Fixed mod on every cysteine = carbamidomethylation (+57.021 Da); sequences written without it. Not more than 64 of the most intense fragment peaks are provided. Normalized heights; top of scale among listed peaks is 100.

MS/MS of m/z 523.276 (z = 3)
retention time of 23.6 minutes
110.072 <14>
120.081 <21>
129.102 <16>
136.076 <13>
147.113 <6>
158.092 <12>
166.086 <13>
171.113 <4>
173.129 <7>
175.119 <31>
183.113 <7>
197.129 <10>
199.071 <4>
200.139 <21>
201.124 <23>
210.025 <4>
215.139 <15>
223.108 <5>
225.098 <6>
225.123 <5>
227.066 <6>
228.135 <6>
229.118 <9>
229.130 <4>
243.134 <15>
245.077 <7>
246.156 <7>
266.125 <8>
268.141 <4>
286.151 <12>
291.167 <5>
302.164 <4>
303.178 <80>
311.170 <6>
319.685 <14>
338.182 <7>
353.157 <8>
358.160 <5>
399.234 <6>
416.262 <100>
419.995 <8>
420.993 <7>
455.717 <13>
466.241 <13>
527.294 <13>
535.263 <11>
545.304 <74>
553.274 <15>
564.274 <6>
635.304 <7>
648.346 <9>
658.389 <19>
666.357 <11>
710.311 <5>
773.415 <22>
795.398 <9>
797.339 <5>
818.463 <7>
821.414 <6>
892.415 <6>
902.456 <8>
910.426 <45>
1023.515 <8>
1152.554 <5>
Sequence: LSHQSLEDLELGAR
Confidence in the match: 99%
Bond coverage: 12 of 13
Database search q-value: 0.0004
Source protein: Cysteine--tRNA ligase (cysS, A3DH43)
Peak identities: 175.119 y1+ | 246.156 y2+ | 303.178 y3+ | 416.262 y4+ | 545.304 y5+ | 658.389 y6+ | 773.415 y7+ | 902.456 y8+ | 201.124 b2+ | 338.182 b3+ | 466.241 b4+ | 553.274 b5+ | 666.357 b6+ | 795.398 b7+ | 910.426 b8+ | 455.717 b8++ | 1023.515 b9+ | 1152.554 b10+ | 158.092 y1-NH3+ | 229.130 y2-NH3+ | 286.151 y3-NH3+ | 399.234 y4-NH3+ | 527.294 y5-H2O+ | 183.113 b2-H2O+ | 535.263 b5-H2O+ | 648.346 b6-H2O+ | 892.415 b8-H2O+ | 173.129 a2+ | 171.113 int(LG) | 215.139 int(LE-CO) | 225.098 int(SH) | 225.123 int(LE-H2O) | 227.066 int(ED-H2O) | 229.118 int(DL) | 243.134 int(LE) | 245.077 int(ED) | 266.125 int(HQ) | 353.157 int(SHQ) | 358.160 int(LED) | 110.072 imm H

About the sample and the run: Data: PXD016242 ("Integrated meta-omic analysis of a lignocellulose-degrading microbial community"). Conditions of this sample: organism: SEM1b microbial consortium (Ruminiclostridium thermocellum, Coprothermobacter proteolyticus, Methanothermobacter thermautotrophicus and others); material: cells from culture; medium: spruce cellulose medium; time: 38 h. enzyme=trypsin. Spectra were recorded on Q Exactive using HCD fragmentation.